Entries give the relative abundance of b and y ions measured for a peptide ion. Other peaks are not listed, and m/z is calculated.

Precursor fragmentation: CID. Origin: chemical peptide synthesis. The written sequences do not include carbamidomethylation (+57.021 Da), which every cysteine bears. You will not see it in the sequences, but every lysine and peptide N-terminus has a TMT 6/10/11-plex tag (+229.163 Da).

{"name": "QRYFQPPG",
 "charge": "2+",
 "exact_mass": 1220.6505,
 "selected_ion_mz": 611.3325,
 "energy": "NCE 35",
 "data": [[173.09,4,"y2"],[270.14,72,"y3"],[358.23,4,"b1"],[398.20,3,"y4"],[412.73,9,"b4++"],[476.76,47,"b5++"],[514.33,7,"b2"],[525.29,54,"b6++"],[545.27,5,"y5"],[573.82,24,"b7++"],[677.39,3,"b3"],[824.46,8,"b4"],[864.44,4,"y7"],[952.52,100,"b5"],[1049.57,2,"b6"]]}

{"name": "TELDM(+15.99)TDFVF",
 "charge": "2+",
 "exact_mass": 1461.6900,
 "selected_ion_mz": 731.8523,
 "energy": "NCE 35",
 "data": [[265.15,16,"y2"],[412.22,5,"y3"],[460.26,5,"b2"],[573.34,11,"b3"],[628.30,5,"y5"],[688.37,11,"b4"],[835.41,16,"b5"],[936.45,11,"b6"],[1051.48,68,"b7"],[1198.55,100,"b8"]]}

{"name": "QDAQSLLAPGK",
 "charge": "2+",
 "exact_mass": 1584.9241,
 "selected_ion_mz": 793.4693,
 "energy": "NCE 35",
 "data": [[358.23,6,"b1"],[376.28,13,"y1"],[433.30,3,"y2"],[473.26,27,"b2"],[530.35,100,"y3"],[544.29,8,"b3"],[601.39,37,"y4"],[672.35,14,"b4"],[714.47,19,"y5"],[759.38,11,"b5"],[827.56,7,"y6"],[872.47,20,"b6"],[914.59,12,"y7"],[985.55,43,"b7"],[1042.65,5,"y8"],[1056.59,71,"b8"],[1113.68,17,"y9"],[1210.66,2,"b10"],[1228.71,6,"y10"]]}

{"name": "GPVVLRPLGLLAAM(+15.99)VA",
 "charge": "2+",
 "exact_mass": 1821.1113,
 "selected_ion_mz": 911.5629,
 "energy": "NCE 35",
 "data": [[582.38,6,"b4"],[672.95,12,"b11++"],[695.47,6,"b5"],[708.47,29,"b12++"],[743.99,71,"b13++"],[817.50,100,"b14++"],[851.57,12,"b6"],[867.04,65,"b15++"],[1344.89,6,"b11"],[1415.93,12,"b12"],[1486.97,6,"b13"]]}

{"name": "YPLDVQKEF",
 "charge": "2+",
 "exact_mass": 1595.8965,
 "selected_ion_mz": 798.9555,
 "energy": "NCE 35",
 "data": [[393.23,57,"b1"],[490.29,3,"b2"],[602.84,4,"y8++"],[603.37,11,"b3"],[651.89,10,"b7++"],[652.39,28,"y3"],[716.42,21,"b8++"],[718.40,75,"b4"],[780.45,9,"y4"],[817.47,5,"b5"],[879.51,72,"y5"],[945.52,6,"b6"],[994.54,12,"y6"],[1107.62,3,"y7"],[1204.68,100,"y8"]]}

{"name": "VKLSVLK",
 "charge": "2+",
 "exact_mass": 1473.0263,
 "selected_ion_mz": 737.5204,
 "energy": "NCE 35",
 "data": [[329.24,9,"b1"],[376.28,55,"y1"],[443.81,3,"b4++"],[489.36,42,"y2"],[493.34,7,"b5++"],[549.89,11,"b6++"],[573.40,26,"y6++"],[588.43,11,"y3"],[675.46,32,"y4"],[686.50,100,"b2"],[788.54,21,"y5"],[799.58,19,"b3"],[886.61,21,"b4"],[985.68,23,"b5"],[1098.77,23,"b6"],[1145.80,15,"y6"]]}

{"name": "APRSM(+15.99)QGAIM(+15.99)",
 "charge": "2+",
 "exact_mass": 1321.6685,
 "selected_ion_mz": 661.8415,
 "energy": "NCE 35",
 "data": [[279.14,6,"y2"],[301.21,18,"b1"],[394.72,2,"b5++"],[407.20,1,"y4"],[458.75,5,"b6++"],[487.26,5,"b7++"],[511.74,1,"y9++"],[522.78,24,"b8++"],[535.25,3,"y5"],[554.36,6,"b3"],[579.32,100,"b9++"],[641.39,2,"b4"],[682.29,2,"y6"],[769.32,2,"y7"],[788.43,5,"b5"],[916.49,3,"b6"],[973.51,2,"b7"],[1022.48,30,"y9"],[1044.55,12,"b8"],[1157.63,14,"b9"]]}

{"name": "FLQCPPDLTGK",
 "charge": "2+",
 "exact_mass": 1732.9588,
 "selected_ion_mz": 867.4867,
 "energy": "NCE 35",
 "data": [[376.28,7,"y1"],[377.24,22,"b1"],[433.30,12,"y2"],[478.78,4,"y7++"],[490.32,23,"b2"],[534.34,11,"y3"],[618.38,38,"b3"],[647.43,58,"y4"],[762.46,9,"y5"],[778.41,56,"b4"],[859.51,8,"y6"],[875.46,1,"b5"],[956.56,100,"y7"],[1087.54,38,"b7"],[1116.59,28,"y8"],[1200.63,5,"b8"],[1244.65,6,"y9"],[1301.68,4,"b9"],[1357.73,12,"y10"],[1358.70,7,"b10"]]}

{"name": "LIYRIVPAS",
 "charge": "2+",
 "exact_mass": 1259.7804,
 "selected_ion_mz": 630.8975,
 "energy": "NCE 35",
 "data": [[274.14,34,"y3"],[343.25,35,"b1"],[373.21,3,"y4"],[388.26,48,"b4++"],[444.80,34,"b5++"],[456.34,30,"b2"],[486.29,4,"y5"],[494.33,97,"b6++"],[542.86,40,"b7++"],[578.38,100,"b8++"],[619.40,7,"b3"],[642.39,3,"y6"],[775.50,6,"b4"],[805.46,36,"y7"],[888.59,8,"b5"],[918.54,61,"y8"],[987.66,64,"b6"],[1084.71,1,"b7"],[1155.75,2,"b8"]]}